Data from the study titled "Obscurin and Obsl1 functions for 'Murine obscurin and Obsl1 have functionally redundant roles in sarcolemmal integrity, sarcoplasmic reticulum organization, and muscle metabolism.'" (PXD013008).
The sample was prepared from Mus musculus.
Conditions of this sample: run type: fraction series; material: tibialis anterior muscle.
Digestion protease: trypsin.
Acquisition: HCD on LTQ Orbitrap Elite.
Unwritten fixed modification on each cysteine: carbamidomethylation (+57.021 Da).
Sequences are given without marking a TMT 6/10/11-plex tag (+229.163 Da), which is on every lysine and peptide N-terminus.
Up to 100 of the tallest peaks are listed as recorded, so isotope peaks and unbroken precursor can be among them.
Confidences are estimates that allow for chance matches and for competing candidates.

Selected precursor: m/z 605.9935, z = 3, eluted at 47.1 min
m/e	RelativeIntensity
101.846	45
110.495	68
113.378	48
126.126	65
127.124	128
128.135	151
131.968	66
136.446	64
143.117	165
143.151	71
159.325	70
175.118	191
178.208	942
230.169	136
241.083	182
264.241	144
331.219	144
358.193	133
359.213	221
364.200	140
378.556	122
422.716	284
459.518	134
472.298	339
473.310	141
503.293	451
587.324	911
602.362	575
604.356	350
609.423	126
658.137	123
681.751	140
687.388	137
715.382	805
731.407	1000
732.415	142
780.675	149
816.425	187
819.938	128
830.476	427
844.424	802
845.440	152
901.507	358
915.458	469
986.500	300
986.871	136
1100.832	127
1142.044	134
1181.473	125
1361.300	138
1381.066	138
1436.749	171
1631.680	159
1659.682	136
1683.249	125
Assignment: EIDQEAAVEVSQLR
Confidence: high, 99%
Alternatives: none close
Modifications: only the fixed ones
Monoisotopic mass: 1814.9577 Da
Share of listed intensity explained: 58%
Protein: Cytochrome b-c1 complex subunit Rieske, mitochondrial (Uqcrfs1, Q9CR68)
Residues: 183-196
Protein's organism: Mus musculus
Order taken from the database: S11-L13
Annotation: tag reporter at 126.126 | tag reporter at 127.124 | tag reporter at 128.135 | y1 at 175.118 | cleaved tag at 230.169 | a1 at 331.219 | b1 at 359.213 | b2 at 472.298 | y4 at 503.293 | b3 at 587.324 | y5 at 602.362 | a4 at 687.388 | b4 at 715.382 | y6 at 731.407 | y6 isotope at 732.415 | y7 at 830.476 | b5 at 844.424 | y8 at 901.507 | b6 at 915.458 | b7 at 986.500